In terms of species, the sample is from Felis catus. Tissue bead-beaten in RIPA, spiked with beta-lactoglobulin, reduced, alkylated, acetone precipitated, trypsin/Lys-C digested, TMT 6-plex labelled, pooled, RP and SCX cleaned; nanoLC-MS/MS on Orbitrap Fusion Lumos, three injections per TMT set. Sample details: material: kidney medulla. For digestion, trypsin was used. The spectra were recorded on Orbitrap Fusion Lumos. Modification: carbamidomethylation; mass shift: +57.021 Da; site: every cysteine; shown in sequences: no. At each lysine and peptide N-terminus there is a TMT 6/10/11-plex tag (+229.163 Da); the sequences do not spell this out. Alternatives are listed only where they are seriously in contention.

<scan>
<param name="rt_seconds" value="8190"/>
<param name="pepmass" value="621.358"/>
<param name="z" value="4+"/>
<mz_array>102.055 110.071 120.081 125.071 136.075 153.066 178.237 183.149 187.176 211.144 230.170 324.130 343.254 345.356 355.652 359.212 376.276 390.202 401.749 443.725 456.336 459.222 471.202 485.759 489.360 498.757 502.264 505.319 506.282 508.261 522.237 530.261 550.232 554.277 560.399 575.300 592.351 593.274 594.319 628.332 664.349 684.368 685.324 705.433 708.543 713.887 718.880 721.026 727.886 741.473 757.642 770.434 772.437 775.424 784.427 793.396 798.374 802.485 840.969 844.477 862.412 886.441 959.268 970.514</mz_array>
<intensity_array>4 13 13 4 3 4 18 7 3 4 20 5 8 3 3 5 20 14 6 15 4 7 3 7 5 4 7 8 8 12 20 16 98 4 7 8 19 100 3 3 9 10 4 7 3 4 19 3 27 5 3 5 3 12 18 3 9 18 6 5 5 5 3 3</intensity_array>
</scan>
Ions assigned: 376.276: y1 +K | 505.319: y2 +E | 592.351: y3 +S | 705.433: y4 +L | 802.485: y5 +P | 401.749: y5++ | 886.441: b5 | 443.725: b5++ | 684.368: b10++ | 727.886: b11++ +S | 784.427: b12++ +L | 840.969: b13++ +L | 718.880: b11-H2O++ | 775.424: b12-H2O++ | 102.055: immonium E | 230.170: cleaved tag
Interpretation: QCRPDPLTGLSLLPLSEK (confidence 99%)
Formula: C104[13C]8H190N26[15N]2O32S | Monoisotopic mass: 2481.4031 Da | Intensity explained: 30% | Cleavages seen: 9 of 17 | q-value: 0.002 | Organism: Felis catus | Residues the ladder does not order: Q1-D5, P6-L10